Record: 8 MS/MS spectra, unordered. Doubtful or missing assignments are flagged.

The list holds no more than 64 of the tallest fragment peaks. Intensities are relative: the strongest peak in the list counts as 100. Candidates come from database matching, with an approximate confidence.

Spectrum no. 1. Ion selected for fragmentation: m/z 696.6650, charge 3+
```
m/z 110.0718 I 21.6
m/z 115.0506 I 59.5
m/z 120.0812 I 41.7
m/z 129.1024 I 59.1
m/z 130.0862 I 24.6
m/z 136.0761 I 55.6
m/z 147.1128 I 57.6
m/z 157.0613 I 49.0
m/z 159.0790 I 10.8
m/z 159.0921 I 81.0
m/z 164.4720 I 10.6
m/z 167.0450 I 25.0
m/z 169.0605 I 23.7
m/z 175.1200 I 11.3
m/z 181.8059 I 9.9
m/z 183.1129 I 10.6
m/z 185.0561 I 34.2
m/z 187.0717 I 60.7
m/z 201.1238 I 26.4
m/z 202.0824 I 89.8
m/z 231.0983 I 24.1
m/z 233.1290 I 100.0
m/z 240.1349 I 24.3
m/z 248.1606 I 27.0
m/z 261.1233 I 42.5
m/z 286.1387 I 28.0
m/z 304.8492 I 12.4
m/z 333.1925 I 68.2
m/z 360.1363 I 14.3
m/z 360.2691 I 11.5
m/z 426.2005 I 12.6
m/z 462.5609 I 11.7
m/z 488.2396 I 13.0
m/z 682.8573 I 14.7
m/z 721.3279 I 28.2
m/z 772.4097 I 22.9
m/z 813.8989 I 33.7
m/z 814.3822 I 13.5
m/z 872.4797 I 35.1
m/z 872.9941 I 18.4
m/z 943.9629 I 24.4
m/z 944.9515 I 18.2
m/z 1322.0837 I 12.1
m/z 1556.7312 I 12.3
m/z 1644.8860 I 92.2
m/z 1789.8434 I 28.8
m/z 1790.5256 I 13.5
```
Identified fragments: immonium F 120.0812, y1-H2O+ 129.1024, y1-NH3+ 130.0862, immonium Y 136.0761, y1+ 147.1128, immonium W 159.0921, b2-NH3+ 185.0561, b2+ 202.0824, y2+ 333.1925, y10++ 682.8573, y12++ 813.8989, y14++ 943.9629, y13+ 1789.8434
Top candidate: SNPYFDNRQDYLELWK
Confidence in the match: probable, 90%
Bond coverage: 6 of 15 | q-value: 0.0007

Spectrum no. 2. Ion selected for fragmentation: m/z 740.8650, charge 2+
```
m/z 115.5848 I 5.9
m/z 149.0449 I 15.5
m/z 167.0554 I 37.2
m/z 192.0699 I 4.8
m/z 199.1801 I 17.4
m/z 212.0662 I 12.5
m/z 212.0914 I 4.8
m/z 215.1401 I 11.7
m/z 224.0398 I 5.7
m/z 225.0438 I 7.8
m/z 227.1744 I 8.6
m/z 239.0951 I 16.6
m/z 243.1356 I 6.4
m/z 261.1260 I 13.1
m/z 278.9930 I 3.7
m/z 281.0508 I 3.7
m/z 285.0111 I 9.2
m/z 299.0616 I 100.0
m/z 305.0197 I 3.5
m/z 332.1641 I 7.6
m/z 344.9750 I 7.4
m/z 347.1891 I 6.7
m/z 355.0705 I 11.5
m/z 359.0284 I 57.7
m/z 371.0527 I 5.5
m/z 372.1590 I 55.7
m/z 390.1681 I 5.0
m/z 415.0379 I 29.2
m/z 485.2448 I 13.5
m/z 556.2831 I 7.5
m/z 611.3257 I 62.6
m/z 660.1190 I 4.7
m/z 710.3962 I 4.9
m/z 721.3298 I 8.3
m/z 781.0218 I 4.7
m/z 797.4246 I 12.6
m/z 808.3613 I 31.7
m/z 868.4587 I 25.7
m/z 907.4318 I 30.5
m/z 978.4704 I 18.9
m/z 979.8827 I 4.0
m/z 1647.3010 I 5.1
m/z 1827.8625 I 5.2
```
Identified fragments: a2+ 215.1401, b2+ 243.1356, internal M[Oxidation]LA 332.1641, y3+ 347.1891, b3-H2O+ 372.1590, b3+ 390.1681, b4-H2O+ 485.2448, b5-H2O+ 556.2831, y7+ 721.3298, y8+ 808.3613, y9+ 907.4318, y10+ 978.4704
Top candidate: ELM[Oxidation]LAVSTGSEAEK
Confidence in the match: secure, 99%
Bond coverage: 7 of 13 | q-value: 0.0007

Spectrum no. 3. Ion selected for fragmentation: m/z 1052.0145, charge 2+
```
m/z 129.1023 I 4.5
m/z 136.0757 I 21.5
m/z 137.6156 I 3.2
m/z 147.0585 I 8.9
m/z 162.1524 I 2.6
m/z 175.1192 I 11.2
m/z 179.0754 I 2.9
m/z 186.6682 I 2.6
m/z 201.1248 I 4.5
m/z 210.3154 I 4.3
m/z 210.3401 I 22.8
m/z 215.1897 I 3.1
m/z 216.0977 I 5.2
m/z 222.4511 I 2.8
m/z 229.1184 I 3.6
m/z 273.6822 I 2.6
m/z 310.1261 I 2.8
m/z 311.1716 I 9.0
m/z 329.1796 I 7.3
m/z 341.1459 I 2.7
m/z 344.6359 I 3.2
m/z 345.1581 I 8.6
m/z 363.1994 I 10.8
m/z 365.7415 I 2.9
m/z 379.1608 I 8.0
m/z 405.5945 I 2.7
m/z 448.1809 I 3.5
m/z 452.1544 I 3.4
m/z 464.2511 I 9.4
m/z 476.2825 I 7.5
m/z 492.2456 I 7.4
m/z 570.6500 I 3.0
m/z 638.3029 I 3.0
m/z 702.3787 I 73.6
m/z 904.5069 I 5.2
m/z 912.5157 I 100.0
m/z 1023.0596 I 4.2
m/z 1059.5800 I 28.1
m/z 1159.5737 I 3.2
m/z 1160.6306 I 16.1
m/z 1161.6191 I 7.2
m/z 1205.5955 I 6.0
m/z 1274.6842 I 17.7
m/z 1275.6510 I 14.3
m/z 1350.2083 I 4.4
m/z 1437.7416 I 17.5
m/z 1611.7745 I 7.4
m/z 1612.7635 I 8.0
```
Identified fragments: immonium Y 136.0757, y1+ 175.1192, internal LS 201.1248, internal NT 216.0977, internal SAGL 329.1796, internal GLC[+71.0371] 345.1581, y3+ 363.1994, b4+ 379.1608, a5+ 464.2511, y4+ 476.2825, b5+ 492.2456, y6+ 702.3787, y8+ 912.5157, y9+ 1059.5800, y10+ 1160.6306, y11+ 1274.6842, y12+ 1437.7416, y13+ 1611.7745
Top candidate: YSAGLC[+71.0371]YNTFPIPELSTR
Confidence in the match: probable, 90%

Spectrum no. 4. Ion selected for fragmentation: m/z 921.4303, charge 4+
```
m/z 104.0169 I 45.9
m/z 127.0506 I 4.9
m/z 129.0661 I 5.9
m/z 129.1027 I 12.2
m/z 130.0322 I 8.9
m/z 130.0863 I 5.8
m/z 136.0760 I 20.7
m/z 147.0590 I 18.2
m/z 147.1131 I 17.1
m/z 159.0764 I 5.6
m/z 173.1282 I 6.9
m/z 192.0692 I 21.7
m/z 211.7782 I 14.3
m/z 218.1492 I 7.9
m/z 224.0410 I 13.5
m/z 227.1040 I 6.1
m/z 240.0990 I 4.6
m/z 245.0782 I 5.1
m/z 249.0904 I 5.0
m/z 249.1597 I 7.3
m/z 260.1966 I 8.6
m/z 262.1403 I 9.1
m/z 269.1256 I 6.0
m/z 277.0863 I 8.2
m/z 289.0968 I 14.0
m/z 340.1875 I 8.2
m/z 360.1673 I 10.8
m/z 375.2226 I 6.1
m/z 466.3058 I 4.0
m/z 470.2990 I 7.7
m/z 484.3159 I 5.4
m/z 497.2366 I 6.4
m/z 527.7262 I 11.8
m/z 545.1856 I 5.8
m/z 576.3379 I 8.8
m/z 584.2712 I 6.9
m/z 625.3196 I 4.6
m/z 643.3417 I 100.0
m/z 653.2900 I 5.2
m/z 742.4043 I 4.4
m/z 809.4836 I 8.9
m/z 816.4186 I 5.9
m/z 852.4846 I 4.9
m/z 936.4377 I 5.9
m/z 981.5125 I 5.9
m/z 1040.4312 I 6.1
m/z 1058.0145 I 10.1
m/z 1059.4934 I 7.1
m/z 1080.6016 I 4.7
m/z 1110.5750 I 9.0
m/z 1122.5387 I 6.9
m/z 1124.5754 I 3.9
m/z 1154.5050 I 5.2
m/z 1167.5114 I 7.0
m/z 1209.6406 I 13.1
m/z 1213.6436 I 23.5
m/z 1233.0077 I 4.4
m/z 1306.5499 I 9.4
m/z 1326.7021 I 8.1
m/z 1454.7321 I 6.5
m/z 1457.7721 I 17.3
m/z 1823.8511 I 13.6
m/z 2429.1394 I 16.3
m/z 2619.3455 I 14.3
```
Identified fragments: y1-H2O+ 129.1027, y1-NH3+ 130.0863, a1+ 147.0590, y1+ 147.1131, y2+ 262.1403, b3+ 289.0968, y3+ 375.2226, b6+ 653.2900, b10+ 1040.4312, y11-H2O+ 1209.6406, y13-NH3+ 1454.7321, y23+ 2429.1394
Top candidate: C[+71.0371]GGVQHTGDNLTGDGAGDDEQIMIDLDKVPANIDK
Confidence in the match: uncertain, 60%

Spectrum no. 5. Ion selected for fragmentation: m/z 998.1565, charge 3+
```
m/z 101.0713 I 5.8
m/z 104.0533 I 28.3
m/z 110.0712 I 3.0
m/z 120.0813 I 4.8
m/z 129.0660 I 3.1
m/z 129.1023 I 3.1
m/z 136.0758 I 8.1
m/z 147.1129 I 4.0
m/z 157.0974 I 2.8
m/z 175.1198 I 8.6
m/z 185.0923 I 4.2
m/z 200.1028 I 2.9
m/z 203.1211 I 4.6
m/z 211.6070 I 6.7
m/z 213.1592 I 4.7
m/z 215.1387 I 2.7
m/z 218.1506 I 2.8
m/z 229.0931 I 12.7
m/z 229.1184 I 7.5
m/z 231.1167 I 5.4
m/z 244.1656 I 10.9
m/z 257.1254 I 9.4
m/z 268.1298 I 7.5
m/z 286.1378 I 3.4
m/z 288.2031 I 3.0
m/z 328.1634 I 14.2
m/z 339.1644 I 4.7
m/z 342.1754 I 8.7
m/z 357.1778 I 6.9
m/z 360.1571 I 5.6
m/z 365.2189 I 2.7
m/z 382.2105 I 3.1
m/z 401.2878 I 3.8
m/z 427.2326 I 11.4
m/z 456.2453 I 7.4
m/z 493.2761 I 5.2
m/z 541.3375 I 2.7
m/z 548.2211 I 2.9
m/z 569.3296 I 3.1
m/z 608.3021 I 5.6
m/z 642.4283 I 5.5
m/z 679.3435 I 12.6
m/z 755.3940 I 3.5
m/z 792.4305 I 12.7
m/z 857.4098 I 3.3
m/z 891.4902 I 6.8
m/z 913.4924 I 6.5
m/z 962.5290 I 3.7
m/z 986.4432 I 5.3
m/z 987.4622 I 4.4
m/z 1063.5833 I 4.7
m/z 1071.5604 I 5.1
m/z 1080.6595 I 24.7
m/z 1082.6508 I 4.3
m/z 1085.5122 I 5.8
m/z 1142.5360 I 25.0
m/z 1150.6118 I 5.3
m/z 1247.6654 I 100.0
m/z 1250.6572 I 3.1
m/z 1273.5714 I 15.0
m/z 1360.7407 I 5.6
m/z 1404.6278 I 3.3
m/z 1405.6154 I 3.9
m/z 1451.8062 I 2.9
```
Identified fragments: a2+ 101.0713, immonium M 104.0533, immonium F 120.0813, b2+ 129.0660, y1-H2O+ 129.1023, y1+ 147.1129, internal VG 157.0974, internal PS 185.0923, internal QA 200.1028, internal MV-CO 203.1211, internal VI 213.1592, y2+ 218.1506, internal DI 229.1184, internal MV 231.1167, b3+ 257.1254, internal EVG-H2O 268.1298, internal EVG 286.1378, b4+ 328.1634, internal PSTA 357.1778, internal MVE 360.1571, y3+ 365.2189, b5+ 427.2326, internal PSTAV 456.2453, y4+ 493.2761, internal PSTAVI 569.3296, y5+ 608.3021, y6+ 679.3435, y7+ 792.4305, b9+ 857.4098, y8+ 891.4902, y9+ 962.5290, b10+ 986.4432, y10+ 1063.5833, b11+ 1085.5122, b12+ 1142.5360, y11+ 1150.6118, y12+ 1247.6654, b13+ 1273.5714, y13+ 1360.7407, b14+ 1404.6278
Top candidate: AGQAVSDDIEVGMMVEIPSTAVIADQFAK
Confidence in the match: secure, 99%
Bond coverage: 23 of 28 | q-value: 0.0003

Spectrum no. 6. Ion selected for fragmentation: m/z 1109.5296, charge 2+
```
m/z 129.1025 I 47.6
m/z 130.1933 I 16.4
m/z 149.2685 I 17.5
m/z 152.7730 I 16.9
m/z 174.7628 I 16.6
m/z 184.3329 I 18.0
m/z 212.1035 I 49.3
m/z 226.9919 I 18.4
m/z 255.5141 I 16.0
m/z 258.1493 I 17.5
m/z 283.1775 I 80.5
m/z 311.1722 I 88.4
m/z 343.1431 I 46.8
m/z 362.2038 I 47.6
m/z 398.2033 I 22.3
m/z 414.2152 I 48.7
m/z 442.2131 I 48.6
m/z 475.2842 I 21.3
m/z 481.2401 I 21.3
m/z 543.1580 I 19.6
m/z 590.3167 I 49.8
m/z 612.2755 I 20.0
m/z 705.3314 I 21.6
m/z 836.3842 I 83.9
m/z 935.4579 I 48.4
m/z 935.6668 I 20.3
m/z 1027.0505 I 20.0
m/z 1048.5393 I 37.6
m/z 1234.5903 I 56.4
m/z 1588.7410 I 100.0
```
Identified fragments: y1-H2O+ 129.1025, internal PGG 212.1035, y2-NH3+ 258.1493, internal PGGV 311.1722, b4+ 343.1431, y3+ 362.2038, internal PGGVS 398.2033, a5+ 414.2152, b5+ 442.2131, y4+ 475.2842, y5+ 590.3167, b7-H2O+ 612.2755, y6+ 705.3314, y7+ 836.3842, y8+ 935.4579, y9+ 1048.5393, y10+ 1234.5903, y13+ 1588.7410
Top candidate: MPGGVSTPEQWLVMDDLSQK
Confidence in the match: secure, 99%
Bond coverage: 11 of 19 | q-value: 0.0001

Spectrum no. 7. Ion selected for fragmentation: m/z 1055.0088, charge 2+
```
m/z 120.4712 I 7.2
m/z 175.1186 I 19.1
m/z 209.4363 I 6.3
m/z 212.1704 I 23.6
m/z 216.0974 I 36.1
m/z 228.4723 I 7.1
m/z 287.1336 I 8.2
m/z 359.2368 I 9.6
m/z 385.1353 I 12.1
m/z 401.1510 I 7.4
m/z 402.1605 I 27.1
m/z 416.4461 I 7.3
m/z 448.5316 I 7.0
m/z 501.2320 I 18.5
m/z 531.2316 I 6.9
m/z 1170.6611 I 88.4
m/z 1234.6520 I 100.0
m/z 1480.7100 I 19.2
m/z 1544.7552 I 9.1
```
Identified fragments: y1+ 175.1186, b2+ 216.0974, b3+ 287.1336, y3+ 359.2368, b4-NH3+ 385.1353, b4+ 402.1605, b5+ 501.2320, y11-CH4SO+ 1170.6611, y11+ 1234.6520, y13+ 1480.7100
Top candidate: TNADVQDMPGM[Oxidation]FVNTLALR
Confidence in the match: probable, 90%
Bond coverage: 8 of 18 | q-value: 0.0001

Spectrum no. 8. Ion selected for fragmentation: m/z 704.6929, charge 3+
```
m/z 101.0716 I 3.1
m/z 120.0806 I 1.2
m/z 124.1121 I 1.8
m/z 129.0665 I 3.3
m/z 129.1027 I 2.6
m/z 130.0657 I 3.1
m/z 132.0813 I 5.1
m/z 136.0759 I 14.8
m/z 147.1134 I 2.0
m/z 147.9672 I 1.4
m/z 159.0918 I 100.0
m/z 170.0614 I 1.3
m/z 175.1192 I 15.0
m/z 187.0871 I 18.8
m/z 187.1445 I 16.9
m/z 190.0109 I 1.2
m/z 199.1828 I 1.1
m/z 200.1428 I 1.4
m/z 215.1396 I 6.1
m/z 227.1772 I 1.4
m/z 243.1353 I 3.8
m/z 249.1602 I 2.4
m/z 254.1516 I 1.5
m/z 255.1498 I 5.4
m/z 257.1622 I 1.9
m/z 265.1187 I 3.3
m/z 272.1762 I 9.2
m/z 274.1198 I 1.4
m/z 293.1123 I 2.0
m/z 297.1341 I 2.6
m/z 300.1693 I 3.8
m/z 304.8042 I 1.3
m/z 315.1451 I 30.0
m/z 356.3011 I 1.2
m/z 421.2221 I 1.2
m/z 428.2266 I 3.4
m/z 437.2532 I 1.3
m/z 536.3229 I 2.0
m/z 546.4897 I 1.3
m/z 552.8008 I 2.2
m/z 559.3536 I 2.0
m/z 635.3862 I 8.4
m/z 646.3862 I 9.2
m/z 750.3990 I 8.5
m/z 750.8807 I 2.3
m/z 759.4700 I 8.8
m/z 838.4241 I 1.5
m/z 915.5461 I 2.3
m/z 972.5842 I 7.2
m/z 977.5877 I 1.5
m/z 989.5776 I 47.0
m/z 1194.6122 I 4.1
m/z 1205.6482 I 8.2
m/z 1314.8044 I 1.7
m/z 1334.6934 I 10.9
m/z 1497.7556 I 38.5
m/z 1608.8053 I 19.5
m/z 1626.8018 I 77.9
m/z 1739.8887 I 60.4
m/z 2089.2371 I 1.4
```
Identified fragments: immonium F 120.0806, immonium Y 136.0759, y1+ 175.1192, b3++ 187.0871, y2-NH3+ 255.1498, y2+ 272.1762, y13+ 1497.7556, y14-H2O+ 1608.8053, y14+ 1626.8018, y15+ 1739.8887
Top candidate: KDELEETAYPIFLGYAPR
Confidence in the match: outside chance, 30%
Also possible: MGYRILKNAGM[Oxidation]AEDEGVLK picked at isotope +1, outside chance, 15%

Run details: Species sampled: Bacillus subtilis subsp. subtilis str. 168. For digestion, trypsin was used. The measurements were made on Q Exactive.